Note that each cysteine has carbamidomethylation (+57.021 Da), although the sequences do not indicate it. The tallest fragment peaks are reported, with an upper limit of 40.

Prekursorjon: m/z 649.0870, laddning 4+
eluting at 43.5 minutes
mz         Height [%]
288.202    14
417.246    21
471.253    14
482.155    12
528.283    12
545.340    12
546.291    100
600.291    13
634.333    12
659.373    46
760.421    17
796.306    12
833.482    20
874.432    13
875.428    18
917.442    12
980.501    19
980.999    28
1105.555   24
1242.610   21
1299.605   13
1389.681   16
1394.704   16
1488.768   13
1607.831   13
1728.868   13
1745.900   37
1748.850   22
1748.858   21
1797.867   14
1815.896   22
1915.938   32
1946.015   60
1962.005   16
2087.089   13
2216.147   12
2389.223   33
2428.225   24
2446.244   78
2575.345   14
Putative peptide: FGTAEKPINFVFHGGSGSTLEEIR
Posterior probability: 99%
Close rivals: n/a
Mods: none | Monoisotopic mass: 2592.2973 Da | Share of listed intensity explained: 55% | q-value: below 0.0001 | Measured neutral mass: 2592.319 Da | Residues whose order the peaks leave open: T3-K6, P7-I8, N9-V11, G14-S18, I23-R24
Ions assigned: y4 546.291; y23 2446.244; y5 659.373; y22 2389.223; y18^2+ 13C 980.999; y23-H2O 2428.225; b18-H2O 1815.896; y12 1242.610; y3 417.246; y18^2+ 980.501; y16^2+ 875.428; y6 760.421; y13 1389.681; y2 288.202; b13 1488.768; b17-H2O 1728.868; y4-H2O 528.283; b18^2+ 917.442

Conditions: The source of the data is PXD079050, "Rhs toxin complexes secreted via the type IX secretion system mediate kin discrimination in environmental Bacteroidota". Taxonomy: Chryseobacterium nematophagum. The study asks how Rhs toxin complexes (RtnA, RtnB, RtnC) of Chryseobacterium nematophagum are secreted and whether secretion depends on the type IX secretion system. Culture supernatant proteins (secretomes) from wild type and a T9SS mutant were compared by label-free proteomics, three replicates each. Experimental condition: material: culture supernatant (secreted proteins); time: overnight culture; extract: TCA precipitation. Digestion: trypsin. What were the spectra measured on? timsTOF HT.